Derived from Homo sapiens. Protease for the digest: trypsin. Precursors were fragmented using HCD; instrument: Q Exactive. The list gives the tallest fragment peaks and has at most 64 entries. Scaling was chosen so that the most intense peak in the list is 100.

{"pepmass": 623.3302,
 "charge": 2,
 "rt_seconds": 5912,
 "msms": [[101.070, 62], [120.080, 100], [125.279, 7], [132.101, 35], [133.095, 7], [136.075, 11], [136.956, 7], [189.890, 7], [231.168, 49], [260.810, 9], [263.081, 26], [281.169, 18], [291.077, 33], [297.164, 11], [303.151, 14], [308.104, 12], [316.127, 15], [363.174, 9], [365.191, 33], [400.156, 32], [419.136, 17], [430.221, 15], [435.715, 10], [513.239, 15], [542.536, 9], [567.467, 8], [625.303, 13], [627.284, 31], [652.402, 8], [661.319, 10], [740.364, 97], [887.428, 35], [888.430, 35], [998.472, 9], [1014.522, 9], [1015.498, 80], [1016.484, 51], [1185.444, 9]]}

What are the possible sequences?
DFHINLFQVL
How sure: almost certain

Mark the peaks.
132.101 = y1 +L; 231.168 = y2 +V; 400.156 = b3 +DFH; 513.239 = b4 +I; 627.284 = b5 +N; 740.364 = b6 +L; 887.428 = b7 +F; 1015.498 = b8 +Q; 435.715 = b7-NH3++; 998.472 = b8-NH3; 365.191 = int HIN; 101.070 = imm(Q); 120.080 = imm(F); 888.430 = b7 isotope

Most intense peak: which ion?
That's imm(F) at m/z 120.080, in other words the immonium ion of phenylalanine.

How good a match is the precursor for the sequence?
Theory gives m/z 623.3350; the error is then -7.6 ppm.

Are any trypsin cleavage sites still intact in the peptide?
No site was missed.